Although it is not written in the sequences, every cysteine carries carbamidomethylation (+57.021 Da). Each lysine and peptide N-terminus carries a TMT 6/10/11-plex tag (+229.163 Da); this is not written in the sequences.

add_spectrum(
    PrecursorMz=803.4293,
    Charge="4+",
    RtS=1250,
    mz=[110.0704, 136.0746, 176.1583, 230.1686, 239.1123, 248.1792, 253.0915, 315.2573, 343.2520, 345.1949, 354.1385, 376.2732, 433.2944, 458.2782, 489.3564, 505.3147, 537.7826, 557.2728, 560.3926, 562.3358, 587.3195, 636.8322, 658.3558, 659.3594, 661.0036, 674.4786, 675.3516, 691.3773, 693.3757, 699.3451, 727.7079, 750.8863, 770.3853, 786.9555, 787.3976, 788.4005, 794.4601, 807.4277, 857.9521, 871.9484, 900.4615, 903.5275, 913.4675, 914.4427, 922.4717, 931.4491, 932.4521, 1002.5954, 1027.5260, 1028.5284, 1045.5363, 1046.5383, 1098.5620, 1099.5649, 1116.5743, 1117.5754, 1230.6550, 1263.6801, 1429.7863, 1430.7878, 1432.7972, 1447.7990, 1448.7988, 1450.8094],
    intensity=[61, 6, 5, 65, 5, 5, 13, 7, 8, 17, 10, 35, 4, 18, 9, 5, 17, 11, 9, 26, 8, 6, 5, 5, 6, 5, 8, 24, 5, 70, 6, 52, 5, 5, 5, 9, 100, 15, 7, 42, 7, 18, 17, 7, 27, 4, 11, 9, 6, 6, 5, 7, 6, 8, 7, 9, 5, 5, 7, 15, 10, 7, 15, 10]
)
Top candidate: DPDCKPTIDLETHDIVVIEGEK
ID confidence: 0.99
PTMs: only the fixed ones | Elemental formula: C132[13C]12H235N30[15N]3O46S | Monoisotopic mass: 3209.7098 Da | Error: -6.8 ppm | Cleavages seen: 17 of 21 | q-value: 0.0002 | Neutral mass: 3209.688 Da
Peaks accounted for:
376.2732,y1
505.3147,y2
562.3358,y3
691.3773,y4
903.5275,y6
1002.5954,y7
345.1949,b1
557.2728,b3
537.7826,b5^2+
636.8322,b7^2+
693.3757,b8^2+
750.8863,b9^2+
807.4277,b10^2+
871.9484,b11^2+
922.4717,b12^2+
661.0036,b13^3+
699.3451,b14^3+
1450.8094,y11-H2O
913.4675,b12-H2O^2+
239.1123,internal TH
253.0915,internal HD
354.1385,internal THD
110.0704,H immonium
230.1686,whole tag

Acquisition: Peptides were generated by digestion with trypsin. The peptide ions were fragmented by HCD.